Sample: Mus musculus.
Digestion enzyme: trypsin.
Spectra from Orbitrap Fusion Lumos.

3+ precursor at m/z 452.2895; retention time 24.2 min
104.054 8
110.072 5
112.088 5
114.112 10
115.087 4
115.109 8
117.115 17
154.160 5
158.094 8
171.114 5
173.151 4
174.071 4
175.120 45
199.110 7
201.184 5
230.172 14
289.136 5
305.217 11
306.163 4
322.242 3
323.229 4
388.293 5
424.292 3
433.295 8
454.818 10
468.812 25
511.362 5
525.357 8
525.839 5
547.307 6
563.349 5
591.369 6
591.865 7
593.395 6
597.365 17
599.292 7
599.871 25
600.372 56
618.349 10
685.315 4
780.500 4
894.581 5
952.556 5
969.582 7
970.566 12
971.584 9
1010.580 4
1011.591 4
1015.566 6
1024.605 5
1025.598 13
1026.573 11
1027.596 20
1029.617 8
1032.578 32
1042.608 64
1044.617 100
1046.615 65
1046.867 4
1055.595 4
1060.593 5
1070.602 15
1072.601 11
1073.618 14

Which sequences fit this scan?
[TMTpro]-K[TMTpro]AGALMR
ID confidence: 0.99

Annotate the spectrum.
| m/z | ion |
|---|---|
| 175.120 | y1 |
| 306.163 | y2 |
| 547.307 | y5 |
| 618.349 | y6 |
| 433.295 | b3 2+ |
| 468.812 | b4 2+ |
| 525.357 | b5 2+ |
| 158.094 | y1-NH3 |
| 289.136 | y2-NH3 |
| 424.292 | b3-H2O 2+ |
| 104.054 | Imm-M |
| 112.088 | Imm-R-NH3 |
| 305.217 | intact tag |

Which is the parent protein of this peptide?
Shiftless antiviral inhibitor of ribosomal frameshifting protein homolog (Shfl, Q8CAK3), residues 27 to 33.

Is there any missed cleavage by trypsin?
1, namely after K1.

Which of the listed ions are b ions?
b3, b4 and b5.